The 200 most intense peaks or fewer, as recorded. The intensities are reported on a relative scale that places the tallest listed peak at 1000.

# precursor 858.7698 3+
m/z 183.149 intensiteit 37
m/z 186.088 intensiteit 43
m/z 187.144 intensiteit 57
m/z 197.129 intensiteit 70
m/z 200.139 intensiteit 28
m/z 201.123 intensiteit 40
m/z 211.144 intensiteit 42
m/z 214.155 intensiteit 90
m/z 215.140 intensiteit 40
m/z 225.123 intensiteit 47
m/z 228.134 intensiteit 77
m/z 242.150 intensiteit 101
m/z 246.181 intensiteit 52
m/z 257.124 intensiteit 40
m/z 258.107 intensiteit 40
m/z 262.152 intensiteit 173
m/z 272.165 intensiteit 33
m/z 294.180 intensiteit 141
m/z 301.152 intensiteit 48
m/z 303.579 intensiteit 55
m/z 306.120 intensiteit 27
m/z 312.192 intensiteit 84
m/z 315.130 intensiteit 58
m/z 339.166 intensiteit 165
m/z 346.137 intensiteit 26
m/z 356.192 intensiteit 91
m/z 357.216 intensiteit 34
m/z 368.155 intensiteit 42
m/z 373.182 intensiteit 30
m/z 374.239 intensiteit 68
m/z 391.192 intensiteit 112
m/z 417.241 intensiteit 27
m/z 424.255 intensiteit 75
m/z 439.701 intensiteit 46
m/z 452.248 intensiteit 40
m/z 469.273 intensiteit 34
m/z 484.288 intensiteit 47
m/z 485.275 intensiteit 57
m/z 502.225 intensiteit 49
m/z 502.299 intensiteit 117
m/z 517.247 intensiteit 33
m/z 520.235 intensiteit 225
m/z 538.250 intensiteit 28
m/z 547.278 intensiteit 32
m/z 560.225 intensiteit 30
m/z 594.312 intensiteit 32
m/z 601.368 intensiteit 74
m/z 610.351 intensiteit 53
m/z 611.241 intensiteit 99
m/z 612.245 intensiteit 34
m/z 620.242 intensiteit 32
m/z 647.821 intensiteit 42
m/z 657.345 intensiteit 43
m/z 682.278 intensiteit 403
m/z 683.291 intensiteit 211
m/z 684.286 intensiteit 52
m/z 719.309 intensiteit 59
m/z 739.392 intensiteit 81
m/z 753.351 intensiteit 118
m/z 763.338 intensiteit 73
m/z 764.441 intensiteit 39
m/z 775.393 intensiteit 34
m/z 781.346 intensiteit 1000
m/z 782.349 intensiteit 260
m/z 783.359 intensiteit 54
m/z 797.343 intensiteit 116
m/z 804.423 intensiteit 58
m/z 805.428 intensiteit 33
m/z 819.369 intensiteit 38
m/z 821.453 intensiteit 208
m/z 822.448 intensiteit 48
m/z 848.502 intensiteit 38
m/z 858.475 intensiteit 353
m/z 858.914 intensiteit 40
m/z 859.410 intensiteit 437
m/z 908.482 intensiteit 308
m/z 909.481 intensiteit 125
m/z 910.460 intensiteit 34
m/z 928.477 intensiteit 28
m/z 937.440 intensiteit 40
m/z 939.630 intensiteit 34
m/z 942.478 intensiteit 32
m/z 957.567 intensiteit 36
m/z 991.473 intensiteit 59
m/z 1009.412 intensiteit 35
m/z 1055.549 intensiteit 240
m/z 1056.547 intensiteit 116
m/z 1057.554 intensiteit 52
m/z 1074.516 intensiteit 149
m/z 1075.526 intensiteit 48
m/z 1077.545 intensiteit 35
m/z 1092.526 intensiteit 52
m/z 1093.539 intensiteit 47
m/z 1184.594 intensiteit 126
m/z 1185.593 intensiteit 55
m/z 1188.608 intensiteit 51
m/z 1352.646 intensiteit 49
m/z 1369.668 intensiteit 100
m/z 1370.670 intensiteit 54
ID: (+27.99)-THTQDAVPLTLGQEFSGYVQQVK
How sure: very likely
Lower-ranked matches: none
Modifications: formylation on the N-terminus
Elemental formula: C114H176N30O38
Explained intensity: 61%
Cleavages seen: 16 of 22
Source protein: Fumarate hydratase, mitochondrial (FH, Q148D3)
Location: 234-256
Species: Bos taurus
Measured neutral mass: 2573.288 Da
Peak labels: 183.149 internal PL-CO, 186.088 internal GQ, 187.144 internal LT-CO, 197.129 internal VP, 200.139 internal VQ-CO, 211.144 internal PL, 215.140 internal LT, 228.134 internal VQ, 246.181 y(2)+, 257.124 internal QQ, 258.107 internal QE, 294.180 internal PLT-H2O, 306.120 b(5)++, 312.192 internal PLT, 315.130 internal QDA, 356.192 internal VQQ, 357.216 y(3)-NH3+, 368.155 b(3)+, 374.239 y(3)+, 439.701 b(8)++, 484.288 y(4)-H2O+, 485.275 y(4)-NH3+, 502.299 y(4)+, 538.250 b(10)-NH3++, 594.312 b(11)-H2O++, 601.368 y(5)+, 610.351 internal PLTLGQ, 611.241 b(5)+, 612.245 b(5)+ iso1, 647.821 y(11)-H2O++, 682.278 b(6)+, 753.351 a(7)+, 763.338 b(7)-H2O+, 781.346 b(7)+, 782.349 b(7)+ iso1, 783.359 b(7)+ iso2, 804.423 y(7)-NH3+, 805.428 y(7)-NH3+ iso1, 821.453 y(7)+, 908.482 y(8)+, 909.481 y(8)+ iso1, 991.473 b(9)+, 1055.549 y(9)+, 1056.547 y(9)+ iso1, 1057.554 y(9)+ iso2, 1074.516 b(10)-H2O+, 1075.526 b(10)-H2O+ iso1, 1092.526 b(10)+, 1184.594 y(10)+, 1185.593 y(10)+ iso1, 1352.646 y(12)-NH3+, 1369.668 y(12)+, 1370.670 y(12)+ iso1

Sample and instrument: The sample derives from Bos taurus. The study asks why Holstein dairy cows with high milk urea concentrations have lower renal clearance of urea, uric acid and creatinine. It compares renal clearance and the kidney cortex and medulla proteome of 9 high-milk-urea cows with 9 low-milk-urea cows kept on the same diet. Sample conditions: strain: German Holstein; material: kidney cortex and medulla; medium: total mixed ration, 15% crude protein. The protease here was trypsin. Acquisition was done on Q Exactive HF.